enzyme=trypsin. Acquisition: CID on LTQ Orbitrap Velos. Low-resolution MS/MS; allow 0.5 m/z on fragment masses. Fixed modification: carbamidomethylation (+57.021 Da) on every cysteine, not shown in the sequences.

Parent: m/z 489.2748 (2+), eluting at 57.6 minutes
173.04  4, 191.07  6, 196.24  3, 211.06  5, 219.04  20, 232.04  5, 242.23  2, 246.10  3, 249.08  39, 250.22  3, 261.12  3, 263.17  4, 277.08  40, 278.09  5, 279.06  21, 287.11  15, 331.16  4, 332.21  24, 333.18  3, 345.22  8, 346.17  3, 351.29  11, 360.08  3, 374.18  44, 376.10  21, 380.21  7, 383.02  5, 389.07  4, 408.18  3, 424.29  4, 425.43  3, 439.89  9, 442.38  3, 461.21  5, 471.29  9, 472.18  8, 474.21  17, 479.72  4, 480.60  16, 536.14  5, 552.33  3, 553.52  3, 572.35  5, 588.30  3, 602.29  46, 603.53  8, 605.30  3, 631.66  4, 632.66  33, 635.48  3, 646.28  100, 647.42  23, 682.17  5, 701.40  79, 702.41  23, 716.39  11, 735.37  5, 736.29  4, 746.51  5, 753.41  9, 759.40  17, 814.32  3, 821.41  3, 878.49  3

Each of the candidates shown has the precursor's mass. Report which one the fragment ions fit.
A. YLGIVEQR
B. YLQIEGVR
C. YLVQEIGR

YLVQEIGR (C). For the b and y ions, the match counts are 5 for A, 8 for B and 11 for C.

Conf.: near certain
Ion assignments:
y(2)	232.04
a(2)	249.08
b(2)	277.08
y(3)	345.22
y(6)^2	351.29
b(3)	376.10
y(4)	474.21
y(5)	602.29
a(5)	605.30
y(6)	701.40
y(6) 13C	702.41
b(6)	746.51